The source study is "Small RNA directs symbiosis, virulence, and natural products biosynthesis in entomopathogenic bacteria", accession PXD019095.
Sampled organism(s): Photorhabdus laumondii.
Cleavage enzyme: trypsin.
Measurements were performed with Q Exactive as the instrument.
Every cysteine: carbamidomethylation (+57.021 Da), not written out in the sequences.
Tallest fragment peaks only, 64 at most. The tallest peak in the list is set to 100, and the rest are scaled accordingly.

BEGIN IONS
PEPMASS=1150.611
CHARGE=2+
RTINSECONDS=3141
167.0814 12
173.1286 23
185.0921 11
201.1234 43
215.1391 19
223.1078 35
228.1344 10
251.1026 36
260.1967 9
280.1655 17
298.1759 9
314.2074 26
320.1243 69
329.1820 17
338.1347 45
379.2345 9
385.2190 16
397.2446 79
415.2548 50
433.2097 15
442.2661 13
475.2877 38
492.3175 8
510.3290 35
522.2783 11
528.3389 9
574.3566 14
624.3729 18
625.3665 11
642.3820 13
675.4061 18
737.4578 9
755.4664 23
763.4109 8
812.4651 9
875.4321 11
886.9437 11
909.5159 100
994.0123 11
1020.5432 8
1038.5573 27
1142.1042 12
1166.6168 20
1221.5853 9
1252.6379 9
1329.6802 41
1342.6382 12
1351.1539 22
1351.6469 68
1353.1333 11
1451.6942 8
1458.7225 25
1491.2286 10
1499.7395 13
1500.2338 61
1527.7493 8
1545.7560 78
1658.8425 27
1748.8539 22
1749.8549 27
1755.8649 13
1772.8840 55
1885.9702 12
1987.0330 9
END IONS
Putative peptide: SLITINLSEYQEPHTVSQLK (prob. 0.99)
Modified residues: none
Formula: C102H166N26O34
Theoretical neutral mass: 2299.2060 Da
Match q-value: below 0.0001
From protein: Type VI secretion system ATPase TssH (tssH, A0A6L9JWV4)
Position in protein: 643-662
Protein's organism: Photorhabdus laumondii
Observed mass: 2299.207 Da
Annotation: 173.1286 is a2; 201.1234 is b2; 215.1391 is internal-IT; 228.1344 is internal-IN; 260.1967 is y2; 314.2074 is b3; 329.1820 is internal-TIN; 397.2446 is b4-18; 415.2548 is b4; 442.2661 is internal-ITIN; 475.2877 is y4; 510.3290 is b5-18; 528.3389 is b5; 574.3566 is y5; 624.3729 is b6-18; 625.3665 is b6-18 13C; 642.3820 is b6; 675.4061 is y6; 737.4578 is b7-18; 755.4664 is b7; 812.4651 is y7; 886.9437 is y15(2+); 909.5159 is y8; 994.0123 is y17(2+); 1020.5432 is y9-18; 1038.5573 is y9; 1142.1042 is p-17(2+); 1166.6168 is y10; 1329.6802 is y11; 1458.7225 is y12; 1527.7493 is y13-18; 1545.7560 is y13; 1658.8425 is y14; 1755.8649 is y15-17; 1772.8840 is y15; 1885.9702 is y16
Apparently also in the isolation window: SYSLPSLPYSYEALEPHFDKQTMEIHHTK, 3+, precursor 1150.22. Ions: 251.1026 is b2; 338.1347 is b3; 385.2190 is y3; 522.2783 is y4; 1252.6379 is y10; 1748.8539 is y14